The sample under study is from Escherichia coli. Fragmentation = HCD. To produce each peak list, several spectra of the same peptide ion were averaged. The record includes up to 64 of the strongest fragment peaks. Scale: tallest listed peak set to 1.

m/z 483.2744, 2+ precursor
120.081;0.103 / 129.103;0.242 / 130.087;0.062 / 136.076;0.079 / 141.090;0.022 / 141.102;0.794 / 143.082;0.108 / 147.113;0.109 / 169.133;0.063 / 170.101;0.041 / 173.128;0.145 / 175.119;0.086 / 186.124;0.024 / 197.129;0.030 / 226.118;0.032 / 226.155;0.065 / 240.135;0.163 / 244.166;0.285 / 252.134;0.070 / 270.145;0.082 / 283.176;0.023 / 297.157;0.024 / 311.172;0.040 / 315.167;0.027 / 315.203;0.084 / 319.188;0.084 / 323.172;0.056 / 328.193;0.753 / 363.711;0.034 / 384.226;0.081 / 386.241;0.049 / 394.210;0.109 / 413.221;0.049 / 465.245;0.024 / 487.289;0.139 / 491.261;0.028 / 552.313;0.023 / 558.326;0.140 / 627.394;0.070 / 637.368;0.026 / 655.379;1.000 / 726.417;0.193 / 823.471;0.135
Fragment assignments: 129.103 y1-H2O; 130.087 y1-NH3; 143.082 b2; 147.113 y1; 226.155 y2-H2O; 240.135 b3; 244.166 y2; 252.134 PAT-H2O internal; 270.145 PAT internal; 283.176 a4; 311.172 b4; 315.167 ATAA internal; 315.203 y3; 319.188 y7-H2O++; 328.193 y7++; 363.711 y8++; 386.241 y4; 487.289 y5; 558.326 y6; 637.368 y7-H2O; 655.379 y7; 726.417 y8; 823.471 y9
Potential peptides: {"AAPAPATAAPK": "very high"}
Molecular formula: C43H72N12O13 | Monoisotopic mass: 964.5342 Da | Bond coverage: 9 of 10